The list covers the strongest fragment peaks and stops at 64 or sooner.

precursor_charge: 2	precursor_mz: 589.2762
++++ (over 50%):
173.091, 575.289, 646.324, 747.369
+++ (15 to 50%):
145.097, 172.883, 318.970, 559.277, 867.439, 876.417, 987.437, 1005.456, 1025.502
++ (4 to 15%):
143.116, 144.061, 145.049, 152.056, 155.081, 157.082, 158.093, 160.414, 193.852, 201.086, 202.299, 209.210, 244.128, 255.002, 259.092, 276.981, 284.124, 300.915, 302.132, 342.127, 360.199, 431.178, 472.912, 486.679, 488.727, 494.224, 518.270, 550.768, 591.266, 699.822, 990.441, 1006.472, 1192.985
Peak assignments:
575.289 y6
747.369 y8
646.324 y7
173.091 b2
876.417 y9
145.097 a2
1005.456 y10
987.437 y10-H2O
302.132 b3
431.178 b4
284.124 b3-H2O
155.081 b2-H2O
518.270 y5
494.224 y10-H2O(2+)
201.086 internal AE
360.199 y3
259.092 internal EE
158.093 y1-NH3
Peptide call: TAEETAGSAQGR
Assignment confidence: 0.99
Modified residues: none
Formula: C45H76N16O21
Precursor error: +0.6 ppm
Matched intensity: 61%
Cleavages seen: 7 of 11
Source protein: Laminin subunit beta-2 (LAMB2, P55268)
Measured neutral mass: 1176.538 Da
Specificity: one end was not made by the enzyme
Order taken from the database: T1-A2, S8-A9, Q10-R12

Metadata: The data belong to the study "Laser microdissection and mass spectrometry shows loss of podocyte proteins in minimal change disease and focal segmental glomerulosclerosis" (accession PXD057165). The sample was taken from Homo sapiens. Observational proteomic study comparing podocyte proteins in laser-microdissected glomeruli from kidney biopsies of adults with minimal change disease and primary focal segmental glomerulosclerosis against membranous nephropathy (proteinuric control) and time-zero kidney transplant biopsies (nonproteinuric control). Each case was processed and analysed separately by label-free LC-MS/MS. Enzyme used for proteolysis: trypsin. The instrument was Q Exactive.